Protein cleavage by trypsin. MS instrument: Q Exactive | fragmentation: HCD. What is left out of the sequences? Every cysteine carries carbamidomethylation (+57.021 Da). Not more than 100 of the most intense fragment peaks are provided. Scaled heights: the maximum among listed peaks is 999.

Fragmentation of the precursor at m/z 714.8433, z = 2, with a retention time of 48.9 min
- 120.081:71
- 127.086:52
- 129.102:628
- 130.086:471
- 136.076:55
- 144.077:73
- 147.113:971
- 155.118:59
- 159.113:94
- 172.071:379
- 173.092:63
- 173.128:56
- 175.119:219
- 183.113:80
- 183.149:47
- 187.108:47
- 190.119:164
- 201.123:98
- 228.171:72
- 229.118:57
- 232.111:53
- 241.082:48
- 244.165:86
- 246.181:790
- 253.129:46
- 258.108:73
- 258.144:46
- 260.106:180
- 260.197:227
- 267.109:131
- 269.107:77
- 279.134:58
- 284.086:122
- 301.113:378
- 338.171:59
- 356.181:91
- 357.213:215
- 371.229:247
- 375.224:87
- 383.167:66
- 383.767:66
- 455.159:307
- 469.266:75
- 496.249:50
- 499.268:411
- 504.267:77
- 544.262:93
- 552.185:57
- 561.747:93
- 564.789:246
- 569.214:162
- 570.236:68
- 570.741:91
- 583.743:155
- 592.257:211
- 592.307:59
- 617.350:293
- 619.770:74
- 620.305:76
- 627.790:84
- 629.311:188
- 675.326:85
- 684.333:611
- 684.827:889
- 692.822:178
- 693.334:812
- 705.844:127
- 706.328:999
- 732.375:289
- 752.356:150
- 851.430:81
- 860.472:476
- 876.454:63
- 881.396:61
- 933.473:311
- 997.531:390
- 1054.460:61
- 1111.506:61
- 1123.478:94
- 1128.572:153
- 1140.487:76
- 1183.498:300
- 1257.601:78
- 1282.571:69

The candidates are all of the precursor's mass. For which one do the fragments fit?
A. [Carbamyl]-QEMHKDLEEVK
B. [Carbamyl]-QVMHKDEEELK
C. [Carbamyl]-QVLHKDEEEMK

Candidate A: [Carbamyl]-QEMHKDLEEVK. Ion types: b and y; matched: 19 for A, 6 for B and 5 for C.

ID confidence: 90%
Labelled peaks: precursor-NH3++ = 706.328 | y1 = 147.113 | y2 = 246.181 | y1-H2O = 129.102 | y7 = 860.472 | y1-NH3 = 130.086 | y8++ = 499.268 | y8 = 997.531 | b1 = 172.071 | b2 = 301.113 | b9 = 1183.498 | y5 = 617.350 | y6 = 732.375 | y9++ = 564.789 | y3-H2O = 357.213 | b9++ = 592.257 | y10++ = 629.311 | b4 = 569.214 | b9-NH3++ = 583.743 | y9 = 1128.572 | precursor-H2O++ = 705.844 | b2-NH3 = 284.086 | int(DL-CO) = 201.123 | y3 = 375.224 | y4 = 504.267 | int(MH) = 269.107 | y10-H2O++ = 620.305 | a1 = 144.077 | y2-H2O = 228.171 | b10 = 1282.571 | b8 = 1054.460 | int(DL) = 229.118 | b4-NH3 = 552.185